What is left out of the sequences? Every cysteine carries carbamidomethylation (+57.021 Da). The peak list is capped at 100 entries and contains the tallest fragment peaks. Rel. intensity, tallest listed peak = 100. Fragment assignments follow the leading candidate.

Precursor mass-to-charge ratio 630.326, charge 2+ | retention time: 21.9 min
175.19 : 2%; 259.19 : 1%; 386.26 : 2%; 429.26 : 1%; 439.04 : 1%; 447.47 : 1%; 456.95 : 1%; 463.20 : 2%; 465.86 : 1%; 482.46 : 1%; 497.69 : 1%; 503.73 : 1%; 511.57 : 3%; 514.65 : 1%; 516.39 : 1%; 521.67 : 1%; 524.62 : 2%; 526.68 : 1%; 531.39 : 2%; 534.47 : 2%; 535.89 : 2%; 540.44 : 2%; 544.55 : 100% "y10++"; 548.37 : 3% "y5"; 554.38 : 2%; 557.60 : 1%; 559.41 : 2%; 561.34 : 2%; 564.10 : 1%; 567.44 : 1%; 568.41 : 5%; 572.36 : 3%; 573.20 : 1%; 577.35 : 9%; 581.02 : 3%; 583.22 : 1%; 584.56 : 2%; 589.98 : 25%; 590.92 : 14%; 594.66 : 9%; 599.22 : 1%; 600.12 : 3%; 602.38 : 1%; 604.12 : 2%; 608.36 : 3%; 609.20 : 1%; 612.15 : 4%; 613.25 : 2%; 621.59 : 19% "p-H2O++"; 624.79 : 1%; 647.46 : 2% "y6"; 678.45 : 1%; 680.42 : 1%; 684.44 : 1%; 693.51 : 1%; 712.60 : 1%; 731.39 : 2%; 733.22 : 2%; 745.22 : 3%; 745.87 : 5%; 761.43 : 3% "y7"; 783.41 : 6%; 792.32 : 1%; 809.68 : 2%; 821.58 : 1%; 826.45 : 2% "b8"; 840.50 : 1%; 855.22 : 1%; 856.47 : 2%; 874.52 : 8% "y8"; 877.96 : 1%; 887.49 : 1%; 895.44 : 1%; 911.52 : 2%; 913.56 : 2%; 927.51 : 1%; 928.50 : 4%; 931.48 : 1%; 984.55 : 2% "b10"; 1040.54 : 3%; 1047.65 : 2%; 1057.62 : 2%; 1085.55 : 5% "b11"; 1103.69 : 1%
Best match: GDGRLNVNSATR 99%
Mods: none
Elemental formula: C49H86N20O19
Order taken from the database: G1-D2, G3-R4, S9-A10

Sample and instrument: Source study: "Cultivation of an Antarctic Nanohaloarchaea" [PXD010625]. Conditions of this sample: run type: fraction series; organism: Candidatus Nanohaloarchaeum antarcticus with Halorubrum lacusprofundi (enrichment co-culture); material: cells (whole cell protein extract); extract: SDS-PAGE gel slice, in-gel trypsin digest; fraction: gel slice 52-95 kDa. The proteins underwent trypsin digestion. Acquired on Orbitrap Fusion Lumos. Fragment masses are of low resolution, good to about 0.5 m/z.